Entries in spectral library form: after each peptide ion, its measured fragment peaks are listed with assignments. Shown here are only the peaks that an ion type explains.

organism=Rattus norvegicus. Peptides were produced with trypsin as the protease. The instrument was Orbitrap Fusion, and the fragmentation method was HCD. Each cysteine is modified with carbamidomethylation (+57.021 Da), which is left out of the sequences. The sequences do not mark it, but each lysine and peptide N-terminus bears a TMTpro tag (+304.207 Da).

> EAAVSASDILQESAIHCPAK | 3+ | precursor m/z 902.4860
242.1497;60 [internal LQ]
258.1080;63 [internal QE]
298.0964;158 [internal HC]
305.2141;145 [intact tag]
361.1350;74 [internal SASD]
390.2237;51 [y4²⁺]
434.2565;205 [b1]
451.3194;397 [y1]
458.7531;71 [y5²⁺]
505.2935;100 [b2]
522.3566;98 [y2]
576.3304;261 [b3]
619.4090;1000 [y3]
675.3987;362 [b4]
744.4199;50 [b5-H2O]
762.4300;129 [b5]
779.4393;344 [y4]
815.4573;43 [b6-H2O]
833.4680;67 [b6]
916.4981;208 [y5]
920.4992;46 [b7]
1029.5828;57 [y6]
1035.5262;407 [b8]
1148.6102;177 [b9]
1187.6504;47 [y8]
1261.6948;112 [b10]
Match probability: 99%

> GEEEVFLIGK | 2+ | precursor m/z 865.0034
120.0807;66 [imm(F)]
259.0920;37 [internal EE]
305.2141;254 [intact tag]
362.2354;123 [b1]
451.3193;362 [y1]
463.2828;70 [a2]
491.2778;232 [b2]
508.3407;1000 [y2]
592.3256;69 [a3]
620.3202;246 [b3]
621.4245;479 [y3]
721.3682;107 [a4]
734.5082;290 [y4]
749.3625;863 [b4]
820.4360;183 [a5]
848.4307;758 [b5]
855.9973;36 [prec-H2O²⁺]
881.5765;315 [y5]
967.5035;128 [a6]
980.6453;104 [y6]
995.4988;911 [b6]
1080.5869;96 [a7]
1108.5824;689 [b7]
1109.6864;55 [y7]
1221.6665;294 [b8]
1238.7305;35 [y8]
1278.6882;38 [b9]
Match probability: 99%

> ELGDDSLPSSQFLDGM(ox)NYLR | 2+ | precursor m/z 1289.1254
175.1189;219 [y1]
305.2142;126 [intact tag]
406.2620;137 [a1]
434.2567;675 [b1]
451.2660;45 [y3]
519.3457;64 [a2]
547.3408;184 [b2]
548.2821;52 [y4-NH3]
565.3090;80 [y4]
604.3622;76 [b3]
705.3677;1000 [y6-CH4SO]
719.3892;265 [b4]
769.3658;212 [y6]
820.3941;70 [y14-NH3²⁺]
834.4160;393 [b5]
893.4535;57 [a6]
903.4377;83 [b6-H2O]
921.4482;323 [b6]
933.4786;43 [y8-CH4SO]
1006.5364;154 [a7]
1016.5212;117 [b7-H2O]
1034.5321;300 [b7]
1080.5460;58 [y9-CH4SO]
1257.1270;270 [prec-CH4SO²⁺]
1479.7212;274 [y13-CH4SO]
1543.7194;52 [y13]
1679.8390;111 [y15-CH4SO]
1794.8627;40 [y16-CH4SO]
Match probability: 99%